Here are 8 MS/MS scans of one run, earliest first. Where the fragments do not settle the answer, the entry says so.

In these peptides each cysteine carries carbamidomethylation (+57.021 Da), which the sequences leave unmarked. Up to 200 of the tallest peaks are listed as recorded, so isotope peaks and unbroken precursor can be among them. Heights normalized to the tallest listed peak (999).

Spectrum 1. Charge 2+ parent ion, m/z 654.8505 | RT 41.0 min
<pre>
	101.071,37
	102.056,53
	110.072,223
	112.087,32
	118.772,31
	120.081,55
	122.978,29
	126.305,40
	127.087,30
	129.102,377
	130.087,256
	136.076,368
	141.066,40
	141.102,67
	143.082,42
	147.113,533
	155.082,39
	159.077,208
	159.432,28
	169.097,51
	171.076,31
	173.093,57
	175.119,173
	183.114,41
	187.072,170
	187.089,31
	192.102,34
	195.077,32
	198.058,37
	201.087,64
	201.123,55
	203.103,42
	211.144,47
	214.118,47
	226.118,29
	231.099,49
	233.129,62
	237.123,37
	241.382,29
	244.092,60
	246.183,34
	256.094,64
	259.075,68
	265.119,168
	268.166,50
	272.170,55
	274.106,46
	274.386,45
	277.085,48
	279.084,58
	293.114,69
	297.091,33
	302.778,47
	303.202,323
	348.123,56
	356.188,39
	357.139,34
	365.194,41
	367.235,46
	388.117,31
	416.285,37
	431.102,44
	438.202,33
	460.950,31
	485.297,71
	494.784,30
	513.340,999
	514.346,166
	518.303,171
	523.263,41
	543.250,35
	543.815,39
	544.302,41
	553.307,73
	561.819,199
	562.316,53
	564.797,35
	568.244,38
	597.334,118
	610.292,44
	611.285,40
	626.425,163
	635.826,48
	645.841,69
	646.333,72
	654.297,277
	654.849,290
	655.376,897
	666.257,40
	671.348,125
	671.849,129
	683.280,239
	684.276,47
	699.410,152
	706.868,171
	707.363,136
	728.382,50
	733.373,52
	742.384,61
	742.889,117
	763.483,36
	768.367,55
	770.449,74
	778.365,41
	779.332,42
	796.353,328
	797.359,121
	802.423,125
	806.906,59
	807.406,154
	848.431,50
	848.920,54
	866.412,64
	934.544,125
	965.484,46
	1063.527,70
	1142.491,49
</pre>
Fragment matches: 147.113 is y1+ +K; 246.183 is y2+ +V; 303.202 is y3+ +G; 416.285 is y4+ +I; 513.340 is y5+ +P; 626.425 is y6+ +I; 763.483 is y7+ +H; 934.544 is y9+ +GN; 518.303 is y10++ +T; 561.819 is y11++ +S; 597.334 is y12++ +A; 187.072 is b2+ +N(deam)A; 274.106 is b3+ +S; 683.280 is b7+; 796.353 is b8+ +I; 1063.527 is b11+ +PIG; 129.102 is y1-H2O+; 130.087 is y1-NH3+; 553.307 is y11-NH3++; 256.094 is b3-H2O+; 357.139 is b4-H2O+; 666.257 is b7-NH3+; 779.332 is b8-NH3+; 438.202 is b9-H2O++; 523.263 is b11-H2O++; 159.077 is a2+; 768.367 is a8+; 645.841 is precursor-H2O++; 646.333 is precursor-NH3++; 654.849 is precursor++; 211.144 is int(IP); 268.166 is int(PIG); 365.194 is int(NHI); 367.235 is int(PIGV); 110.072 is imm H; 514.346 is y5+ isotope; 562.316 is y11++ isotope; 797.359 is b8+ isotope
Shortlist:
1. N(deam)ASTGNHIPIGVK	99%
Mods: deamidation on N1 | Molecular formula: C56H93N17O19 | Intensity explained: 50%

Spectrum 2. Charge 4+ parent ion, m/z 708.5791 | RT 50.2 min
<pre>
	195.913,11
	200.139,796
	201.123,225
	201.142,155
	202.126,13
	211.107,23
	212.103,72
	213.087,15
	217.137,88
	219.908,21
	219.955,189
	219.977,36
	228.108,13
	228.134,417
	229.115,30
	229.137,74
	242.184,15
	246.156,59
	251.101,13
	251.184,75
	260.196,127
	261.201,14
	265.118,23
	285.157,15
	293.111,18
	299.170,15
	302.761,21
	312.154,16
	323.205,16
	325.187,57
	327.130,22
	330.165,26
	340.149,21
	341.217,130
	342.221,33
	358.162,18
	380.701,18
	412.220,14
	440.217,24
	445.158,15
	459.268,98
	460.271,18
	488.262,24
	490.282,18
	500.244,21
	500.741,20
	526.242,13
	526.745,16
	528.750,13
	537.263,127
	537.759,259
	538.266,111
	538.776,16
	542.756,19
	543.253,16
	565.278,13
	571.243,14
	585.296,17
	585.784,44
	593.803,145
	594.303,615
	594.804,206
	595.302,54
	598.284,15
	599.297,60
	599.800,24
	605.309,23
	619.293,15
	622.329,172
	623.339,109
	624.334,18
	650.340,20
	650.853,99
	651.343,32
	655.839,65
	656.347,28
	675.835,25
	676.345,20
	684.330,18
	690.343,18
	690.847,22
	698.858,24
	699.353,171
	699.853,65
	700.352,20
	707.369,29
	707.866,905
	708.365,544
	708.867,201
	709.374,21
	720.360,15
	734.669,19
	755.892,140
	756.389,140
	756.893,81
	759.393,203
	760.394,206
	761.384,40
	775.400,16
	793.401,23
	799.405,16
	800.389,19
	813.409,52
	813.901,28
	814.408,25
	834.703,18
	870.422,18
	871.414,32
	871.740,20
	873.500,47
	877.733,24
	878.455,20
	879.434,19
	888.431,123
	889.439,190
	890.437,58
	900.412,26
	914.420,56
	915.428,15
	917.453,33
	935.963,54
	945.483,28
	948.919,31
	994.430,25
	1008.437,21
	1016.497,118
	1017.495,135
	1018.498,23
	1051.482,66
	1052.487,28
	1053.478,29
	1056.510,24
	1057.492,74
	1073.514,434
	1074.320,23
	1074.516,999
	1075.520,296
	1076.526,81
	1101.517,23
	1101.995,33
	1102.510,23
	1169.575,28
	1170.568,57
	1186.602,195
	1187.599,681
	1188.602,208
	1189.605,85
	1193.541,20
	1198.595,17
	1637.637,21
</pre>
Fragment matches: 260.196 is y2+ +IK; 799.405 is y7+; 914.420 is y8+ +D; 1051.482 is y9+ +H; 526.242 is y9++; 619.293 is y11++ +SV; 948.919 is y16++; 734.669 is y19+++ +PAH; 201.123 is b2+ +TV; 330.165 is b3+ +E; 242.184 is y2-H2O+; 1008.437 is y17-H2O++; 312.154 is b3-H2O+; 202.126 is b2+ isotope; 261.201 is y2+ isotope; 526.745 is y9++ isotope; 915.428 is y8+ isotope; 1052.487 is y9+ isotope
Shortlist:
1. TVEVEAPAHYDFAYSVHDEHTGDIK selected as M+1	85%
Mods: none | Molecular formula: C126H180N32O43 | Intensity explained: 6%

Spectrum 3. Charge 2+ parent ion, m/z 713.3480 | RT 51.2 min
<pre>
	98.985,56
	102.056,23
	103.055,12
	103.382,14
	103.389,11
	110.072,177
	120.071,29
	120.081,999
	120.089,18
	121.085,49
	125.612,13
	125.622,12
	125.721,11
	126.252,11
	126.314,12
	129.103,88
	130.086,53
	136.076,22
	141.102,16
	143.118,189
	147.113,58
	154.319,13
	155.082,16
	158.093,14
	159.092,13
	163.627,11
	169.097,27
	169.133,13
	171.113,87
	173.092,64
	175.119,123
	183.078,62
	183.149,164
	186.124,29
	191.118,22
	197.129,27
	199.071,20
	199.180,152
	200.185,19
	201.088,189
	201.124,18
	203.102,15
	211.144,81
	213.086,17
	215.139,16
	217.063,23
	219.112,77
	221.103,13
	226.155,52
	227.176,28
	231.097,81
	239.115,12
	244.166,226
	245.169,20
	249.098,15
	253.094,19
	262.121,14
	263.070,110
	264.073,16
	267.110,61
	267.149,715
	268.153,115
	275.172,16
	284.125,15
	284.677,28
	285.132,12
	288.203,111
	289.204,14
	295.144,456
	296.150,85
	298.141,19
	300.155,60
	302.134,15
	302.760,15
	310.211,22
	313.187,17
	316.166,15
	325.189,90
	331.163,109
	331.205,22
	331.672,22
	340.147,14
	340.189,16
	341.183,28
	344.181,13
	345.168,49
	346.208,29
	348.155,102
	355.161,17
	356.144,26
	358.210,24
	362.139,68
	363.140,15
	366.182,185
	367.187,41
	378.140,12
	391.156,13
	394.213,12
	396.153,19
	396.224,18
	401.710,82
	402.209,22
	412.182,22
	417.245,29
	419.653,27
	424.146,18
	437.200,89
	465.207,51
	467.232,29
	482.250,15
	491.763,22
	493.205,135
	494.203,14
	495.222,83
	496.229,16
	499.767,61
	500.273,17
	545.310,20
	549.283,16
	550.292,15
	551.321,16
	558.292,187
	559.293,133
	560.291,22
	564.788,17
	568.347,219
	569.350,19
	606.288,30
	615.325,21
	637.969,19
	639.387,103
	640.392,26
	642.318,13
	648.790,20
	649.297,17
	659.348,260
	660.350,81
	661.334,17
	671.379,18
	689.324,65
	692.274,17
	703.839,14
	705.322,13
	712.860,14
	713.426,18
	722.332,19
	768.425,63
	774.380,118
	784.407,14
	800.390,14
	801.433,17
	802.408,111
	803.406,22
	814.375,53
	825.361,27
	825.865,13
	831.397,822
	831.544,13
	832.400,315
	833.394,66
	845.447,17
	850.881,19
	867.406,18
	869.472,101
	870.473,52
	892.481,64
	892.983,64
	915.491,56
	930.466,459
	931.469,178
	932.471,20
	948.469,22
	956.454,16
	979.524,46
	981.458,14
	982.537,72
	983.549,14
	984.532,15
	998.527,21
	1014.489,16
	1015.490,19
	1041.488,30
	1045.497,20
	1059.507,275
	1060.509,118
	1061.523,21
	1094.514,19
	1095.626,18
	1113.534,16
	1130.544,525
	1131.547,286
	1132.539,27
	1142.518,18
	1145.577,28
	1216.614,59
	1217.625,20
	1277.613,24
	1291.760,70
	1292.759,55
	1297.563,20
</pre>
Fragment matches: 175.119 is y1+ +R; 288.203 is y2+ +L; 417.245 is y3+ +E; 545.310 is y4+ +Q; 659.348 is y5+ +N; 774.380 is y6+ +D; 831.397 is y7+ +G; 930.466 is y8+ +V; 1059.507 is y9+ +E; 1130.544 is y10+ +A; 1277.613 is y11+ +F; 295.144 is b2+ +FF; 366.182 is b3+ +A; 495.222 is b4+ +E; 158.093 is y1-NH3+; 642.318 is y5-NH3+; 814.375 is y7-NH3+; 1041.488 is y9-H2O+; 267.149 is a2+; 467.232 is a4+; 703.839 is precursor-H2O++; 173.092 is int(AE-CO); 183.078 is int(AE-H2O); 191.118 is int(FA-CO); 201.088 is int(AE); 219.112 is int(FA); 300.155 is int(AEV); 348.155 is int(FAE); 102.056 is imm E; 120.081 is imm F; 121.085 is imm F isotope; 268.153 is a2+ isotope; 289.204 is y2+ isotope; 296.150 is b2+ isotope; 367.187 is b3+ isotope; 496.229 is b4+ isotope; 660.350 is y5+ isotope; 832.400 is y7+ isotope; 931.469 is y8+ isotope; 932.471 is y8+ 2nd isotope; 1060.509 is y9+ isotope; 1131.547 is y10+ isotope
Shortlist:
1. FFAEVGDNQELR selected as M+1	99%
Mods: none | Molecular formula: C63H93N17O21 | Intensity explained: 55%

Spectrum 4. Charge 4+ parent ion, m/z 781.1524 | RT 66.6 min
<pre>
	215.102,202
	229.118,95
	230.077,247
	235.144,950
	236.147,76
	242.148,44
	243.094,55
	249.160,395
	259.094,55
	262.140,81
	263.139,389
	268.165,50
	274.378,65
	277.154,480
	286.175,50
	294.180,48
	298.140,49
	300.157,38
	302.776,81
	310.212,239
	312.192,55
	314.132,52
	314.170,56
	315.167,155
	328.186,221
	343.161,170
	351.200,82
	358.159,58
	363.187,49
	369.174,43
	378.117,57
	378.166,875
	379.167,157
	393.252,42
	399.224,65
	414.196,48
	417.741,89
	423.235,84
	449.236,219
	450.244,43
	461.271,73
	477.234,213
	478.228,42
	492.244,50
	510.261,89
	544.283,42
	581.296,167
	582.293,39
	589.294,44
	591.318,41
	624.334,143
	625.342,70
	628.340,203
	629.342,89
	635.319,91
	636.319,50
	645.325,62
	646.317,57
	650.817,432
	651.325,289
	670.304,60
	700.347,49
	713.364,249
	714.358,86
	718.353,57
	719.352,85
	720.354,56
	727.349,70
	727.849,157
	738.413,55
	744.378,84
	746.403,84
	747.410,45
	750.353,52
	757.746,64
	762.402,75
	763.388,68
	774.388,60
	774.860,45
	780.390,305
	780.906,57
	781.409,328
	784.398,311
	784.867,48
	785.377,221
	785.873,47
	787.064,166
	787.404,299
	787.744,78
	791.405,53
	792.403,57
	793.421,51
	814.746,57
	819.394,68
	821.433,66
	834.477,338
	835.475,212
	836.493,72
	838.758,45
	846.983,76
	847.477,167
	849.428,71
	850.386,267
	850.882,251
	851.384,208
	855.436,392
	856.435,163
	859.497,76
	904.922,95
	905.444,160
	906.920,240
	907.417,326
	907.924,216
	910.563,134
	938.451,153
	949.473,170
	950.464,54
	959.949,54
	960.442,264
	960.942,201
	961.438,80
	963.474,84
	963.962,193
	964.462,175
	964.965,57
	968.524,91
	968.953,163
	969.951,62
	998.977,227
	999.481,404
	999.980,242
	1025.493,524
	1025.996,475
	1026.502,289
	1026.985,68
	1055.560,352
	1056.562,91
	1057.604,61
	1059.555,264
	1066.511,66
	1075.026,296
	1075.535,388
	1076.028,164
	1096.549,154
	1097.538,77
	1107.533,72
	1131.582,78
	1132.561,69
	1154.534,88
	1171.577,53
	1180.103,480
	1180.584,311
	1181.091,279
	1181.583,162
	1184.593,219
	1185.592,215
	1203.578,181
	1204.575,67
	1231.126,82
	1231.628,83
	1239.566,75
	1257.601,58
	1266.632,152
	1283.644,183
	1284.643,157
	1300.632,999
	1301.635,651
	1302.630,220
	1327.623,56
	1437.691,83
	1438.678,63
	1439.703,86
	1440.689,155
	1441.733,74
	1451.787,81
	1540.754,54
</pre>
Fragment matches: 262.140 is y2+ +DK; 363.187 is y3+ +T; 510.261 is y4+ +F; 581.296 is y5+ +A; 718.353 is y6+ +H; 819.394 is y7+ +T; 1203.578 is y10+ +PTW; 1300.632 is y11+ +P; 650.817 is y11++; 1437.691 is y12+ +H; 719.352 is y12++; 904.922 is y15++ +NEQ; 968.953 is y16++ +Q; 1025.493 is y17++ +L; 1075.026 is y18++ +V; 1131.582 is y19++ +L; 1180.103 is y20++ +P; 787.064 is y20+++; 263.139 is b2+ +YV; 378.166 is b3+ +D; 477.234 is b4+ +V; 762.402 is b7+ +IAT; 492.244 is y4-H2O+; 700.347 is y6-H2O+; 774.860 is y13-NH3++; 959.949 is y16-H2O++; 960.442 is y16-NH3++; 1066.511 is y18-NH3++; 1171.577 is y20-NH3++; 235.144 is a2+; 780.906 is precursor++++; 268.165 is int(IAT-H2O); 286.175 is int(IAT); 294.180 is int(TPL-H2O); 310.212 is int(PLV); 312.192 is int(TPL); 314.170 is int(VDV); 328.186 is int(DVI); 399.224 is int(DVIA); 236.147 is a2+ isotope; 379.167 is b3+ isotope; 787.404 is y20+++ isotope; 787.744 is y20+++ 2nd isotope; 960.942 is y16-NH3++ isotope; 961.438 is y16-NH3++ 2nd isotope; 1025.996 is y17++ isotope; 1026.502 is y17++ 2nd isotope; 1075.535 is y18++ isotope; 1076.028 is y18++ 2nd isotope; 1204.575 is y10+ isotope; 1301.635 is y11+ isotope; 1302.630 is y11+ 2nd isotope
Shortlist:
1. YVDVIATPLVLQNEQHPPTWTHAFTDK selected as M+1	99%
Mods: none | Molecular formula: C144H214N36O42 | Intensity explained: 41%

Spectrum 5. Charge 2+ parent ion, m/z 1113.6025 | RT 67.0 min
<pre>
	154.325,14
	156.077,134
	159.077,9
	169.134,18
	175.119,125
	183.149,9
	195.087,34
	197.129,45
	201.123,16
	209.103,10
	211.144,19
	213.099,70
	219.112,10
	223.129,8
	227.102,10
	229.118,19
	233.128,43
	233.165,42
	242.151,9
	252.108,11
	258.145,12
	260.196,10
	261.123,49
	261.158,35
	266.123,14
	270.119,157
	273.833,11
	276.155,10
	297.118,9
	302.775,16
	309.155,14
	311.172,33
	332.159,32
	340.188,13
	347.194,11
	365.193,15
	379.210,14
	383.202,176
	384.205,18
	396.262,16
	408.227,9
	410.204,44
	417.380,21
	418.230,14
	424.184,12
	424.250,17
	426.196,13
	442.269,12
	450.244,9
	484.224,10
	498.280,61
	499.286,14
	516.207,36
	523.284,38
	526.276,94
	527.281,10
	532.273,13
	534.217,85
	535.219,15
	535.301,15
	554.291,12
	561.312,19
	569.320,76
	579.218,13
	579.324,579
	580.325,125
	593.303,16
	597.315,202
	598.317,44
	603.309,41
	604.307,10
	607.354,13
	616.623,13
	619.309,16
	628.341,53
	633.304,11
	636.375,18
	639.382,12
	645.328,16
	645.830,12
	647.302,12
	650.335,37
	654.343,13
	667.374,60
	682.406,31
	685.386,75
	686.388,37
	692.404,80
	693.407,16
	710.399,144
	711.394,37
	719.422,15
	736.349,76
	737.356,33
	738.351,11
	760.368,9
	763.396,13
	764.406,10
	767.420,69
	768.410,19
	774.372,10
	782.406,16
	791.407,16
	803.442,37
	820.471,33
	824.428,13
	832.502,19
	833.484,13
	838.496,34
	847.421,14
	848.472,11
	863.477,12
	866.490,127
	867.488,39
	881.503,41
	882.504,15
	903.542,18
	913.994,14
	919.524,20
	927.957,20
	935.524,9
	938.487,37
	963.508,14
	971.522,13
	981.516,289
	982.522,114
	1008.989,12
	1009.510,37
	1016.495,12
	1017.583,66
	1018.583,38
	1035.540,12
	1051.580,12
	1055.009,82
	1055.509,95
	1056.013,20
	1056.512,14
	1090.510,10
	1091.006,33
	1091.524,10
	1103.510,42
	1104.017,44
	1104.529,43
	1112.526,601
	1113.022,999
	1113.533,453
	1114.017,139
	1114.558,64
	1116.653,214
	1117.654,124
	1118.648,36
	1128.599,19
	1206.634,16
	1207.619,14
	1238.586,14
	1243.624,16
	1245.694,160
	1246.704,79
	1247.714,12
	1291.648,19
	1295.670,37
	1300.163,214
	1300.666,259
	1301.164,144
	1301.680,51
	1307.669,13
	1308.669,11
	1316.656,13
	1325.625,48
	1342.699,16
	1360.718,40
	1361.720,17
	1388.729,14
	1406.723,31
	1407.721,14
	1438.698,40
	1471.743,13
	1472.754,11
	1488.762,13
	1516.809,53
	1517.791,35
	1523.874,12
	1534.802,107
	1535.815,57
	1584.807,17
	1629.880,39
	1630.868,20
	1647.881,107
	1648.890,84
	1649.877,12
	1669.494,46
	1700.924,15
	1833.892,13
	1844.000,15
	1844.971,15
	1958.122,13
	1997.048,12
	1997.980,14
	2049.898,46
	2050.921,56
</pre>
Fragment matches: 156.077 is y1+ +H; 213.099 is y2+ +G; 270.119 is y3+ +G; 383.202 is y4+ +I; 579.324 is y6+ +PV; 692.404 is y7+ +I; 820.471 is y8+ +Q; 919.524 is y9+ +V; 1245.694 is y12+ +PQT; 1360.718 is y13+ +D; 1516.809 is y15+ +GV; 1629.880 is y16+ +L; 1700.924 is y17+ +A; 219.112 is b2+ +AF; 526.276 is b5+ +IGH; 597.315 is b6+ +A; 710.399 is b7+ +L; 767.420 is b8+ +G; 866.490 is b9+ +V; 981.516 is b10+ +D; 1206.634 is b12+ +PQ; 1307.669 is b13+ +T; 654.343 is b13++; 1406.723 is b14+ +V; 1534.802 is b15+ +Q; 1647.881 is b16+ +I; 1844.000 is b18+ +PV; 195.087 is y2-H2O+; 252.108 is y3-H2O+; 365.193 is y4-H2O+; 803.442 is y8-NH3+; 1342.699 is y13-H2O+; 848.472 is b9-H2O+; 963.508 is b10-H2O+; 645.328 is b13-H2O++; 1388.729 is b14-H2O+; 1517.791 is b15-NH3+; 913.994 is b18-NH3++; 498.280 is a5+; 569.320 is a6+; 682.406 is a7+; 838.496 is a9+; 169.134 is int(PV-CO); 183.149 is int(IP-CO); 197.129 is int(PV); 201.123 is int(TV); 209.103 is int(HA); 211.144 is int(IP); 233.165 is int(FI-CO); 242.151 is int(QI); 261.158 is int(FI); 266.123 is int(GHA); 379.210 is int(IGHA); 554.291 is int(PQTVQ); 667.374 is int(PQTVQI); 384.205 is y4+ isotope; 499.286 is a5+ isotope; 527.281 is b5+ isotope; 580.325 is y6+ isotope; 598.317 is b6+ isotope; 645.830 is b13-H2O++ isotope; 693.407 is y7+ isotope; 867.488 is b9+ isotope; 982.522 is b10+ isotope; 1246.704 is y12+ isotope; 1247.714 is y12+ 2nd isotope; 1308.669 is b13+ isotope; 1361.720 is y13+ isotope; 1407.721 is b14+ isotope; 1535.815 is b15+ isotope; 1648.890 is b16+ isotope
Shortlist:
1. AFIGHALGVDPQTVQIPVIGGH	99%
Mods: none | Molecular formula: C102H160N28O28 | Intensity explained: 41%

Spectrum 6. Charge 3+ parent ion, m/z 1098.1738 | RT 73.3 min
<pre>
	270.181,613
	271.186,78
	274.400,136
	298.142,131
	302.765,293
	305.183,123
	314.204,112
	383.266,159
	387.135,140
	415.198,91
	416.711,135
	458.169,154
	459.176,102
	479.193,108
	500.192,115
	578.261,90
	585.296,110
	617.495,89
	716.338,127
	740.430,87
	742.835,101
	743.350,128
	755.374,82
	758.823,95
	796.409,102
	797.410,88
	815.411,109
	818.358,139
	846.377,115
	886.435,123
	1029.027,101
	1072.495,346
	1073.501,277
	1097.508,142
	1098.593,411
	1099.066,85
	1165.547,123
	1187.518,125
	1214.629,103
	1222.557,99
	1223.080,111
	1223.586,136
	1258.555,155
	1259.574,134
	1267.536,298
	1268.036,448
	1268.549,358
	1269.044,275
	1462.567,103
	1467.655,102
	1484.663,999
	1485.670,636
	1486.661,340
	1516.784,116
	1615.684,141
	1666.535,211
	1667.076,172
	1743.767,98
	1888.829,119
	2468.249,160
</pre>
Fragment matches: 585.296 is y4+; 815.411 is y6+ +MV; 886.435 is y7+ +A; 1072.495 is y9+ +GE; 1187.518 is y10+ +D; 1258.555 is y11+ +A; 1484.663 is y13+ +PE; 742.835 is y13++; 1615.684 is y14+ +M; 1743.767 is y15+ +Q; 1267.536 is y22++; 270.181 is b3+ +GLV; 383.266 is b4+ +I; 1467.655 is y13-NH3+; 740.430 is b7-H2O+; 298.142 is int(PEA); 500.192 is int(PCNQ); 271.186 is b3+ isotope; 1073.501 is y9+ isotope; 1268.036 is y22++ isotope; 1268.549 is y22++ 2nd isotope; 1269.044 is y22++ 3rd isotope; 1485.670 is y13+ isotope; 1486.661 is y13+ 2nd isotope
Shortlist:
1. GLVILN(deam)FPCNQFGSQMPEADGEAMVCHLR selected as M+1	75%
2. GLVILNFPCNQFGSQMPEADGEAMVCHLR selected as M+2	15%

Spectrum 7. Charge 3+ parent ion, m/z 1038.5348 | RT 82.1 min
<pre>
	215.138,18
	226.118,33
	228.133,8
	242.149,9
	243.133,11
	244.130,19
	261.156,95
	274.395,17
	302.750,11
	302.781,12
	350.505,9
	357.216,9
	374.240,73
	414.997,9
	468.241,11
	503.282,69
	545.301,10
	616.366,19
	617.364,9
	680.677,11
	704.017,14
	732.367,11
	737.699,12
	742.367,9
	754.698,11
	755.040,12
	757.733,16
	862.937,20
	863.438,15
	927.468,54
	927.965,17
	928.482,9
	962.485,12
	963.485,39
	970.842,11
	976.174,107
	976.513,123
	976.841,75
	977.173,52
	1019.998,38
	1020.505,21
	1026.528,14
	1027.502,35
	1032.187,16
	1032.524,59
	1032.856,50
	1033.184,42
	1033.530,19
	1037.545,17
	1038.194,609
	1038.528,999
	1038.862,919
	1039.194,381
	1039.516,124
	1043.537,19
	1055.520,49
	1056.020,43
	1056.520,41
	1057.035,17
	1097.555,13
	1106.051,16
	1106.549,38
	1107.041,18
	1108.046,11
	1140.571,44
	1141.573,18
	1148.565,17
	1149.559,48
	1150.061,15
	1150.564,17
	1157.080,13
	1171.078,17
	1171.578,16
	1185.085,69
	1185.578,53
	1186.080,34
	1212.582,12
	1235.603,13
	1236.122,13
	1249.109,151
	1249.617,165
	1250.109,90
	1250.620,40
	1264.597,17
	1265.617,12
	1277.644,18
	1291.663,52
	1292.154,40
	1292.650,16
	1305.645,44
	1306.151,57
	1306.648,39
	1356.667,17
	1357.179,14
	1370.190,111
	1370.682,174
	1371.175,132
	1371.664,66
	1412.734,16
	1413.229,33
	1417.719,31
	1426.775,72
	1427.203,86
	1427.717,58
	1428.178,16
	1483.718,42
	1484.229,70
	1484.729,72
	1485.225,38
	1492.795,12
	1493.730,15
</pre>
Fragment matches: 261.156 is y2+ +NK; 374.240 is y3+ +L; 503.282 is y4+ +E; 616.366 is y5+ +I; 1043.537 is y20++; 976.174 is y27+++; 1027.502 is b9+; 1140.571 is b10+ +L; 862.937 is b15++; 927.468 is b16++ +E; 1019.998 is b19++ +AGG; 1055.520 is b20++ +A; 1106.051 is b21++ +T; 1149.559 is b22++ +S; 1185.085 is b23++ +A; 1249.109 is b24++ +Q; 1305.645 is b25++ +I; 1370.190 is b26++ +E; 1483.718 is b28++ +LN; 244.130 is y2-NH3+; 357.216 is y3-NH3+; 1097.555 is b21-NH3++; 1417.719 is b27-H2O++; 1032.187 is precursor-H2O+++; 1032.524 is precursor-NH3+++; 1038.194 is precursor+++; 215.138 is int(EL-CO); 228.133 is int(LN); 242.149 is int(QI); 243.133 is int(EL); 617.364 is y5+ isotope; 863.438 is b15++ isotope; 927.965 is b16++ isotope; 976.513 is y27+++ isotope; 976.841 is y27+++ 2nd isotope; 977.173 is y27+++ 3rd isotope; 1020.505 is b19++ isotope; 1032.856 is precursor-NH3+++ isotope; 1033.184 is precursor-NH3+++ 2nd isotope; 1038.528 is precursor+++ isotope; 1038.862 is precursor+++ 2nd isotope; 1039.194 is precursor+++ 3rd isotope; 1056.020 is b20++ isotope; 1056.520 is b20++ 2nd isotope; 1106.549 is b21++ isotope; 1107.041 is b21++ 2nd isotope; 1141.573 is b10+ isotope; 1150.061 is b22++ isotope; 1150.564 is b22++ 2nd isotope; 1185.578 is b23++ isotope; 1186.080 is b23++ 2nd isotope; 1249.617 is b24++ isotope; 1250.109 is b24++ 2nd isotope; 1250.620 is b24++ 3rd isotope; 1306.151 is b25++ isotope; 1306.648 is b25++ 2nd isotope; 1370.682 is b26++ isotope; 1371.175 is b26++ 2nd isotope; 1484.229 is b28++ isotope; 1484.729 is b28++ 2nd isotope; 1485.225 is b28++ 3rd isotope
Shortlist:
1. ADLARELEELGERLEEAGGATSAQIELNK selected as M+1	99%
Mods: none | Molecular formula: C130H218N38O50 | Intensity explained: 83%

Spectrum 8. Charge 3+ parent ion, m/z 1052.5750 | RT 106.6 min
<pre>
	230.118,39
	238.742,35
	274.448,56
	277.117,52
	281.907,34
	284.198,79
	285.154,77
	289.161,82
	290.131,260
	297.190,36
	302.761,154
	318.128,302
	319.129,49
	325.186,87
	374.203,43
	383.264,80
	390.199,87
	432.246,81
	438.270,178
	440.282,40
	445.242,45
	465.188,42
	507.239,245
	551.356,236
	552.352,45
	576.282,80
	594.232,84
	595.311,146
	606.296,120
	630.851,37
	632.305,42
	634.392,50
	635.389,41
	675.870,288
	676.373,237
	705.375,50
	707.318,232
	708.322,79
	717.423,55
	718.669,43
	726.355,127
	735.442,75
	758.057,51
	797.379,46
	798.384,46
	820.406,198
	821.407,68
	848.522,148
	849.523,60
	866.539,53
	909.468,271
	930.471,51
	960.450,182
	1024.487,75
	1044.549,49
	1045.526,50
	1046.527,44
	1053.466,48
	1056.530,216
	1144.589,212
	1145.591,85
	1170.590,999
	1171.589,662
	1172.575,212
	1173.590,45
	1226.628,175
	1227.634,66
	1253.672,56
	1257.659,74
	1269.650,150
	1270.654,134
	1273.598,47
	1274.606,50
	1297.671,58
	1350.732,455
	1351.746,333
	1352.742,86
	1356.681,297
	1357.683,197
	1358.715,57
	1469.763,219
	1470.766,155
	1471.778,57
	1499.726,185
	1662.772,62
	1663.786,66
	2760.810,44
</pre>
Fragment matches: 432.246 is y4+; 595.311 is y5+ +Y; 726.355 is y6+ +M; 797.379 is y7+ +A; 960.450 is y8+ +Y; 1170.590 is y10+ +PI; 1269.650 is y11+ +V; 1356.681 is y12+ +S; 1469.763 is y13+ +L; 318.128 is b2+ +MW; 465.188 is b3+ +F; 594.232 is b4+ +E; 707.318 is b5+ +I; 820.406 is b6+ +L; 1045.526 is b9+ +PGA; 1144.589 is b10+ +V; 1257.659 is b11+ +I; 290.131 is a2+; 277.117 is int(FE); 284.198 is int(AVI); 325.186 is int(PGAV); 390.199 is int(FEI); 438.270 is int(PGAVI); 445.242 is int(PIYA); 551.356 is int(PGAVII); 576.282 is int(WFEI); 319.129 is b2+ isotope; 708.322 is b5+ isotope; 798.384 is y7+ isotope; 821.407 is b6+ isotope; 1046.527 is b9+ isotope; 1145.591 is b10+ isotope; 1171.589 is y10+ isotope; 1270.654 is y11+ isotope; 1357.683 is y12+ isotope; 1470.766 is y13+ isotope; 1471.778 is y13+ 2nd isotope
Shortlist:
1. MWFEILPGAVIITTLLSVPIYAMYGLDK selected as M+1	99%
Mods: none | Molecular formula: C152H236N30O38S2 | Intensity explained: 55%

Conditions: Sample origin: Drosophila melanogaster. The proteins were cleaved with trypsin. Spectra were recorded on Q Exactive HF using HCD fragmentation.